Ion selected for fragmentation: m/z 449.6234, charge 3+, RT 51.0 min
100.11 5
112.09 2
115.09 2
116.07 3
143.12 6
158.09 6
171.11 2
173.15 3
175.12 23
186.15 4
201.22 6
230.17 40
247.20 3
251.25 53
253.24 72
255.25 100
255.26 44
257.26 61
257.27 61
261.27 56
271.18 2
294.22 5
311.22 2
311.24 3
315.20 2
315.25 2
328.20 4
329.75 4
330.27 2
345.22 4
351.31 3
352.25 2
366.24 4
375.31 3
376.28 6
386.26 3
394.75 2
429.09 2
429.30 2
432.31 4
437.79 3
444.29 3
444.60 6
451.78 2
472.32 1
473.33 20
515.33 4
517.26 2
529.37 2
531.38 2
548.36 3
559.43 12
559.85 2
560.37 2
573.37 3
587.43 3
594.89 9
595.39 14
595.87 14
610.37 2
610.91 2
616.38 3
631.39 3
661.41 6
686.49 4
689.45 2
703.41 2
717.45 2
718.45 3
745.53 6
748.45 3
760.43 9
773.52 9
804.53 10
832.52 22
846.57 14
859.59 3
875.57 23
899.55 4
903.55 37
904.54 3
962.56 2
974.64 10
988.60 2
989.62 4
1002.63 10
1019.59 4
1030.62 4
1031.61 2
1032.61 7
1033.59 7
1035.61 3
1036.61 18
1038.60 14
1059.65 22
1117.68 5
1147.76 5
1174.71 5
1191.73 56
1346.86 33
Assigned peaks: 175.12 y1, 345.22 y3, 444.29 y4, 515.33 y5, 616.38 y6, 703.41 y7, 760.43 y8, 587.43 b1, 294.22 b1++, 366.24 b3++, 832.52 b4, 903.55 b5, 1002.63 b6, 1059.65 b7, 158.09 y1-NH3, 271.18 y2-NH3, 328.20 y3-NH3, 559.43 a1, 804.53 a4, 875.57 a5, 974.64 a6, 1346.86 precursor, 112.09 Imm-R-NH3, 230.17 cleaved tag
Peptide candidates:
1. [TMT6plex]-K[TMT6plex]GSTAVGIR (99%)
Calculated monoisotopic mass: 1345.8447 Da | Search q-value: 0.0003

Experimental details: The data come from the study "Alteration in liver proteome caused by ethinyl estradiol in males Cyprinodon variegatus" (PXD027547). The biological source of the sample is Cyprinodon variegatus. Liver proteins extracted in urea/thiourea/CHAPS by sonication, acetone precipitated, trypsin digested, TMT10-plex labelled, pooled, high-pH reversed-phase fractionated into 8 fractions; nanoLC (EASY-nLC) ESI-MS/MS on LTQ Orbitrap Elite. Sample conditions: run type: fraction series; material: liver; sex: male; TMT mix: 5 ethinyl estradiol 100 ng/L pools and 5 solvent control (DMSO) pools; time: 7 days exposure. Digest: trypsin. Analysis was carried out on LTQ Orbitrap Elite.